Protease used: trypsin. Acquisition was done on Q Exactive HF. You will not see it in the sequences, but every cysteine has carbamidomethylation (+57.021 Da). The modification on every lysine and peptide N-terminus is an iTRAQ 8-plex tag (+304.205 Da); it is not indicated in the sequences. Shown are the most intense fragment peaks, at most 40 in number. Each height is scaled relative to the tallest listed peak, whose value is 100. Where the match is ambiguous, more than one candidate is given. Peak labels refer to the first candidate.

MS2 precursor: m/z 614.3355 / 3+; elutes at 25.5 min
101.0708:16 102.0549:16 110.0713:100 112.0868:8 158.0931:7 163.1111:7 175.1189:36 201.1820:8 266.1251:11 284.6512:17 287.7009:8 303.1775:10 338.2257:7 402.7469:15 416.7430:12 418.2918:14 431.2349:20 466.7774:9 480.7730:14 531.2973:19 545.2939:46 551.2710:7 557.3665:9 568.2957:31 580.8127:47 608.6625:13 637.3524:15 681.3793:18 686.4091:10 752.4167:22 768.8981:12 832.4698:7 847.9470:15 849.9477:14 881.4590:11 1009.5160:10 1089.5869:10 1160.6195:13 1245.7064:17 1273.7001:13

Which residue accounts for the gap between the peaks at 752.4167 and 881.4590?
The gap comes to 129.0423. The residue that fits is glutamate (E), residue mass 129.0426.

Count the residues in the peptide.
Residues: 12.

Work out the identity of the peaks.
110.0713 -> imm(H) | 580.8127 -> b7(2+) | 545.2939 -> b6(2+) | 175.1189 -> y1 | 568.2957 -> y4 | 752.4167 -> y6 | 431.2349 -> y3 | 681.3793 -> y5 | 284.6512 -> y4(2+) | 1245.7064 -> a8 | 101.0708 -> imm(Q) | 102.0549 -> imm(E) | 637.3524 -> b8(2+) | 418.2918 -> b1 | 480.7730 -> b5(2+) | 1273.7001 -> b8 | 608.6625 -> prec-NH3(3+) | 1160.6195 -> b7 | 416.7430 -> b4(2+) | 881.4590 -> y7 | 266.1251 -> internal HQ | 1089.5869 -> b6 | 686.4091 -> b3-NH3 | 1009.5160 -> y8 | 303.1775 -> y2 | 557.3665 -> b2-NH3 | 112.0868 -> imm(R-NH3) | 287.7009 -> b2(2+) | 832.4698 -> b4 | 551.2710 -> y4-NH3 | 158.0931 -> y1-NH3

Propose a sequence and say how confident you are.
- LREEQEALHQQR (prob. 99%)